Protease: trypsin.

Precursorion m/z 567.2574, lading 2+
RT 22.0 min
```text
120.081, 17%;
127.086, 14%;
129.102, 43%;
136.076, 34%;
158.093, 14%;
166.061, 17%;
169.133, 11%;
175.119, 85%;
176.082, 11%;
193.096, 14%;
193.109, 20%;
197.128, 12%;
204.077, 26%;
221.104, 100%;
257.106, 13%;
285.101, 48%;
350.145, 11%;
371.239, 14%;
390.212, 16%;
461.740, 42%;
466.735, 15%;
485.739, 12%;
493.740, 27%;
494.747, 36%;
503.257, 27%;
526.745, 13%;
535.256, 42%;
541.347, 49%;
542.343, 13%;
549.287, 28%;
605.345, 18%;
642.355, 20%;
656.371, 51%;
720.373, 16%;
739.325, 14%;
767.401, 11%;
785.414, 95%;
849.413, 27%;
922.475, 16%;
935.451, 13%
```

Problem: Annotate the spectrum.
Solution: 175.12 is y1, 605.35 is y5, 720.37 is y6, 849.41 is y7, 493.74 is y8^2, 285.10 is b2, 350.15 is b6^2, 158.09 is y1-NH3, 371.24 is y3-CH4SO, 541.35 is y5-CH4SO, 656.37 is y6-CH4SO, 785.41 is y7-CH4SO, 922.48 is y8-CH4SO, 461.74 is y8-CH4SO^2, 221.10 is b2-CH4SO, 257.11 is a2, 535.26 is parent-CH4SO^2

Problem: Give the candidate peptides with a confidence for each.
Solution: M(ox)HEDGIIM(ox)R
Reliability: secure, 99%

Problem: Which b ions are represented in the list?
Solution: b2 and b6.

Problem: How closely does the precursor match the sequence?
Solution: Error in ppm: -0.2 (calculated m/z 567.2575).

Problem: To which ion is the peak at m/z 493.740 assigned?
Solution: For m/z 493.740, the assignment is y8^2: the last 8 residues (HEDGIIMR), charge 2+.

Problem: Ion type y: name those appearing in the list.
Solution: y1, y5, y6, y7 and y8.